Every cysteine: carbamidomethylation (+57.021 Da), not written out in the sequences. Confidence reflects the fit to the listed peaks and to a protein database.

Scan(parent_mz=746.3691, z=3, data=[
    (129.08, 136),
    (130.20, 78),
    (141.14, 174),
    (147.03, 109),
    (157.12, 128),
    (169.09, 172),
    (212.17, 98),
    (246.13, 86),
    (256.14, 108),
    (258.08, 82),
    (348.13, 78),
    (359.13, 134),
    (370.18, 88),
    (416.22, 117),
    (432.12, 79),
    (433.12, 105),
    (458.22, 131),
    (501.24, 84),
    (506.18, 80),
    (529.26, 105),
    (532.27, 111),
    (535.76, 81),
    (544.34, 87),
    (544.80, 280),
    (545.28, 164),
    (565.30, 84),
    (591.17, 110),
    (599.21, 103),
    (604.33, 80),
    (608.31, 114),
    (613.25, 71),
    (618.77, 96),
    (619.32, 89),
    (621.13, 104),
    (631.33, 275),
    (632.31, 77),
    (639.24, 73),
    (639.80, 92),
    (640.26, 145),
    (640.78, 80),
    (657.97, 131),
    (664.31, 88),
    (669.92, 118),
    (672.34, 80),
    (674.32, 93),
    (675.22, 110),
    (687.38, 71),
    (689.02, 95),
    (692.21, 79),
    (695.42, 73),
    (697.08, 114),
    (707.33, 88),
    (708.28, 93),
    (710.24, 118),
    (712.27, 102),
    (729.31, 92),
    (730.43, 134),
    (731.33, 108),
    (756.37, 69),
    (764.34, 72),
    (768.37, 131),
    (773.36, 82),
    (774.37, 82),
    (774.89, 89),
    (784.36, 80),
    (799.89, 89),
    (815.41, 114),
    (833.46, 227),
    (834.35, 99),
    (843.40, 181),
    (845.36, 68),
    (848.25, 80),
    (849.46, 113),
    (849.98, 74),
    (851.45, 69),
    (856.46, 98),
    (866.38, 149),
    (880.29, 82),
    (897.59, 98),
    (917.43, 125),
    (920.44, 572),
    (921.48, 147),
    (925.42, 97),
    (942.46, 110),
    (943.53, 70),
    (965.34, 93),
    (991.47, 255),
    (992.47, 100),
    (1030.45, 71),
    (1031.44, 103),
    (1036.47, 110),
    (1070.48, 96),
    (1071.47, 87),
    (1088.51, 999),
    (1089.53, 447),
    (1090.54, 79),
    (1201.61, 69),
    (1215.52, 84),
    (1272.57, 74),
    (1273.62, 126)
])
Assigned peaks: 147.03 -> y1 +K | 246.13 -> y2 +V | 359.13 -> y3 +L | 416.22 -> y4 +G | 544.34 -> y5 +Q | 631.33 -> y6 +S | 833.46 -> y8 +SD | 920.44 -> y9 +S | 991.47 -> y10 +A | 1088.51 -> y11 +P | 544.80 -> y11^2+ | 1201.61 -> y12 +L | 1272.57 -> y13 +A | 157.12 -> b2 +GV | 258.08 -> b3 +T | 565.30 -> b6 +SGY | 866.38 -> b9 +DN(deam)A | 965.34 -> b10 +V | 1036.47 -> b11 +A | 613.25 -> y6-H2O | 729.31 -> y7-NH3 | 815.41 -> y8-H2O | 848.25 -> b9-H2O | 129.08 -> a2 or y1-H2O | 632.31 -> y6 isotope | 834.35 -> y8 isotope | 921.48 -> y9 isotope | 992.47 -> y10 isotope | 1089.53 -> y11 isotope
First choice: GVTSGYDN(deam)AVALPASSDSQGLVK (prob. 0.90)
Calculated mass: 2236.0859 Da
Precursor mass error: -0.2 ppm
Share of listed intensity explained: 43%
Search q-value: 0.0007
Residues whose order the peaks leave open: G1-V2, S4-Y6, D7-A9, S16-D17

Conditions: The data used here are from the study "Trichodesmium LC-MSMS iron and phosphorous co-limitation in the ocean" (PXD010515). Sample: Trichodesmium erythraeum IMS101. Experimental condition: strain: IMS101. Digest: trypsin. Instrument of acquisition: Orbitrap Fusion. Expect fragment mass errors of up to 0.5 m/z.